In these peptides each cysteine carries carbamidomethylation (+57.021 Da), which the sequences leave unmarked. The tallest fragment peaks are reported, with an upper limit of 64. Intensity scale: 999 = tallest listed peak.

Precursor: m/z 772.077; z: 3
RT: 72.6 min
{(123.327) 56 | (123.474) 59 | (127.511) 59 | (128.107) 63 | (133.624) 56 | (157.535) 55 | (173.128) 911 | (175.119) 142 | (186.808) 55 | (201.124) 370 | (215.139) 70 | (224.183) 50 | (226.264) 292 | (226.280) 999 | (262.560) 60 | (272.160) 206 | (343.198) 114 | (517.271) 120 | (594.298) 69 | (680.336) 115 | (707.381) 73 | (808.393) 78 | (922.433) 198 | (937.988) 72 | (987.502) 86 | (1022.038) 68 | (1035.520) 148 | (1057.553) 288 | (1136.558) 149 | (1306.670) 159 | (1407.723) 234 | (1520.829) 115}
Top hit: TVAAVSGAHITGITINQYQVDR, 99%
Formula: C100H164N30O33
Monoisotopic mass: 2313.2077 Da
Explained intensity: 60%
Bond coverage: 12 of 21
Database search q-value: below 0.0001
Residues whose order the peaks leave open: T1-V2, V5-I10, G12-I13, Q19-D21
What each peak is:
175.12: y1
517.27: y4
680.34: y5
808.39: y6
922.43: y7
1035.52: y8
1136.56: y9
1306.67: y11
1407.72: y12
1022.04: y19²⁺
1057.55: y20²⁺
201.12: b2
272.16: b3
343.20: b4
173.13: a2
215.14: internal IT

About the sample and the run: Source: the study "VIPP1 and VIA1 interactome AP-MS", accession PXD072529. The study's record names Synechocystis sp. PCC 6803 and Chlamydomonas reinhardtii. The study identifies interaction partners of the chloroplast protein VIA1 and the thylakoid remodelling factor VIPP1, using FLAG and anti-VIPP1 co-immunoprecipitation with mass spectrometry in Chlamydomonas reinhardtii under standard and high light, in wild type and via1 backgrounds, with bead-only or untagged controls. A FLAG IP of a tagged VIA1 ortholog in Synechocystis sp. PCC 6803 tests conservation. Recorded for this sample: extract: co-immunoprecipitation eluate, in-gel trypsin digest. The sample was digested using trypsin. Spectra were acquired by HCD fragmentation.